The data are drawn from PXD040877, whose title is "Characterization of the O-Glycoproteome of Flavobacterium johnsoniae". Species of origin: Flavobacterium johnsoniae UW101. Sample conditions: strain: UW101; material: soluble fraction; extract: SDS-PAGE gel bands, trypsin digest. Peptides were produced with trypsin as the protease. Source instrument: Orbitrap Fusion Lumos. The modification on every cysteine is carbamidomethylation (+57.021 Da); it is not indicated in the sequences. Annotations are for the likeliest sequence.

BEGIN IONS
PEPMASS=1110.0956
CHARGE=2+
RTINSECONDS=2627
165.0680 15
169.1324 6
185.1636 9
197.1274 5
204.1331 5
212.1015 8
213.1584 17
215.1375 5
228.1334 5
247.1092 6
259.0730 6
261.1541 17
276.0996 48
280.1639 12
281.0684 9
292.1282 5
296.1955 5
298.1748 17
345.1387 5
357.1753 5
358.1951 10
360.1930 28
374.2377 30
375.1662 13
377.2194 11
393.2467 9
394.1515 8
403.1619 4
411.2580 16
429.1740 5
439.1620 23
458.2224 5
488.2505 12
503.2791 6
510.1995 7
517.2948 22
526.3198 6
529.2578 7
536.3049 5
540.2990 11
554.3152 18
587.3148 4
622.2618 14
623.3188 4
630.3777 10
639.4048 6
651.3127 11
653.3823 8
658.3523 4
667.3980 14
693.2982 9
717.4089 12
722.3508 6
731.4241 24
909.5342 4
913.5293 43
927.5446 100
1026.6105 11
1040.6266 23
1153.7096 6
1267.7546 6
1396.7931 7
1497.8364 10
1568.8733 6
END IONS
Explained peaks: y_2 +GK (204.1331), y_3 +G (261.1541), y_4 +L (374.2377), y_5 +E(+14.02) (517.2948), y_6 +L (630.3777), y_7 +T (731.4241), y_9 +PV (927.5446), y_10 +I (1040.6266), y_11 +I (1153.7096), y_12 +N (1267.7546), y_13 +E (1396.7931), y_14 +T (1497.8364), y_15 +A (1568.8733), b_2 +LV (213.1584), b_3 +M(+15.99) (360.1930), b_4 +Q (488.2505), b_5 +Y (651.3127), b_6 +A (722.3508), y_9-H2O (909.5342), b_3-CH4SO (296.1955), b_5-CH4SO (587.3148), b_6-CH4SO (658.3523), a_2 (185.1636), a_5 (623.3188), int(PV-CO) (169.1324), int(PV) (197.1274), int(TL) (215.1375), int(NI) (228.1334), int(VM(+15.99)) (247.1092), int(M(+15.99)Q) (276.0996), int(PVT-H2O) (280.1639), int(QY) (292.1282), int(PVT) (298.1748), int(TEN) (345.1387), int(ENI) (357.1753), int(TLE(+14.02)) (358.1951), int(VM(+15.99)Q) (375.1662), int(IPVT) (411.2580), int(M(+15.99)QY) (439.1620), int(TENI) (458.2224), int(M(+15.99)QYA) (510.1995), int(PVTLE(+14.02)) (554.3152), int(PVTLE(+14.02)L) (667.3980)
Ranking:
#1 LVM(+15.99)QYATENIIPVTLE(+14.02)LGGK (fairly confident)
Elemental formula: C100H167N23O31S
Calculated monoisotopic mass: 2218.1919 Da
Precursor error: -6.9 ppm
Explained intensity: 74%
Protein match: Aldehyde dehydrogenase (Fjoh_2967, A5FFM7)
Species: Flavobacterium johnsoniae
Measured neutral mass: 2218.177 Da
Order not shown by the fragments: L1-V2, P12-V13, G19-K20